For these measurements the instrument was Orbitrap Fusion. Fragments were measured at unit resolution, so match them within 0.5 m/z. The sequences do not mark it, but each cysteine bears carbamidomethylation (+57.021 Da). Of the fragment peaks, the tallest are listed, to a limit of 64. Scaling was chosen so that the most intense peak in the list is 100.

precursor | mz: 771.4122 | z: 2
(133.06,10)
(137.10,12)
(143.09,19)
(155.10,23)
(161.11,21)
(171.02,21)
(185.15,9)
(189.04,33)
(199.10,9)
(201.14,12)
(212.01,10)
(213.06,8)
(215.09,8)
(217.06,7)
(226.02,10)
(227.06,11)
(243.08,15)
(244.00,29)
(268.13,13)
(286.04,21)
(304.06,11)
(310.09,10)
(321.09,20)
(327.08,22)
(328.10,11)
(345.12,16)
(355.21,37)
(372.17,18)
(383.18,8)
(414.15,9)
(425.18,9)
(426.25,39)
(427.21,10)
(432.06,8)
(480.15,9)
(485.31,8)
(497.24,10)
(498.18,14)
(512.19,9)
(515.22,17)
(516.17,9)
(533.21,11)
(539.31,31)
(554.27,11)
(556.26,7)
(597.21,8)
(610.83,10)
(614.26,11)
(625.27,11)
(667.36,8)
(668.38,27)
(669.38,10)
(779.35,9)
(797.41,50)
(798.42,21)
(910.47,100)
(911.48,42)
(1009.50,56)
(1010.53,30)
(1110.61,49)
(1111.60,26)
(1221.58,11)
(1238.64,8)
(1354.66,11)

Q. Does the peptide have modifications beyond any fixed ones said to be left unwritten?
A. Yes, it carries a heavy SILAC label on K14.

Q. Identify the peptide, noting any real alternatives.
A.
1. STDQTVLEELASIK(+8) (99%)

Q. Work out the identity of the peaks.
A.
155.10 → y1
268.13 → y2
355.21 → y3
426.25 → y4
539.31 → y5
668.38 → y6
797.41 → y7
910.47 → y8
1009.50 → y9
1110.61 → y10
556.26 → y10^2
1238.64 → y11
189.04 → b2
304.06 → b3
432.06 → b4
533.21 → b5
137.10 → y1-18
779.35 → y7-18
171.02 → b2-18
286.04 → b3-18
414.15 → b4-18
515.22 → b5-18
614.26 → b6-18
161.11 → a2
427.21 → y4 isotope
669.38 → y6 isotope
798.42 → y7 isotope
911.48 → y8 isotope
1010.53 → y9 isotope
1111.60 → y10 isotope

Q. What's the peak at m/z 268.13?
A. At m/z 268.13 the ion is y2, which denotes the last 2 residues (IK), charge 1+.